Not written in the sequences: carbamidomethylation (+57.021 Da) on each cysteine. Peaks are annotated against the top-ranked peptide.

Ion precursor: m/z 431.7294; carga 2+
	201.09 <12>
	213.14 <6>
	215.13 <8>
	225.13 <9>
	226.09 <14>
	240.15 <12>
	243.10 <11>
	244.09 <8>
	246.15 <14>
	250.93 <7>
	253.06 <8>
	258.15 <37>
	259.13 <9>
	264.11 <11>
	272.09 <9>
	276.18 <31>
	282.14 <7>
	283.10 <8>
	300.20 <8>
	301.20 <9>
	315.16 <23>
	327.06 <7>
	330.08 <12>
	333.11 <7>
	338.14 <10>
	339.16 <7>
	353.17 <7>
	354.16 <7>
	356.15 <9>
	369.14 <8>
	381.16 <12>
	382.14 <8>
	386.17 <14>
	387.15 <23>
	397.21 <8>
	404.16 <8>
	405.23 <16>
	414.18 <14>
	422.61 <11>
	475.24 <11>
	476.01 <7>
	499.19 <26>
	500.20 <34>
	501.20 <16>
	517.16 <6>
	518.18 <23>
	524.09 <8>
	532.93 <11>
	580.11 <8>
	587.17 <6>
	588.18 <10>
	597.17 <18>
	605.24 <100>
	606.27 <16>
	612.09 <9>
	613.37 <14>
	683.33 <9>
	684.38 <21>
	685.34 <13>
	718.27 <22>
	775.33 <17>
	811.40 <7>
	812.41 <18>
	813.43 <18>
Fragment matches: 605.24 [y5], 258.15 [b3], 276.18 [y2], 518.18 [y4], 387.15 [y3-H2O], 718.27 [y6], 775.33 [y7], 405.23 [y3], 606.27 [y5 13C], 240.15 [b3-H2O], 422.61 [p-H2O^2], 327.06 [b4-H2O]
Likeliest peptide: SGLSLEEK, near certain
Modified residues: none
Elemental formula: C36H63N9O15
Calculated mass: 861.4444 Da
Precursor error: -0.1 ppm
Share of listed intensity explained: 35%
Organism: Bacillus subtilis
Neutral mass: 861.444 Da

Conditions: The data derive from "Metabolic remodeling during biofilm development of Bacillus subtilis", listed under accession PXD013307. This one is from Bacillus subtilis subsp. subtilis NCIB 3610 = ATCC 6051 = DSM 10. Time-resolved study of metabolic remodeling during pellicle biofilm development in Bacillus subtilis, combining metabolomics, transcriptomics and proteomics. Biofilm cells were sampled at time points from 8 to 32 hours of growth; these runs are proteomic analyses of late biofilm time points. Enzyme: trypsin. Fragmented by HCD. MS2 resolution: low (0.5 m/z tolerance).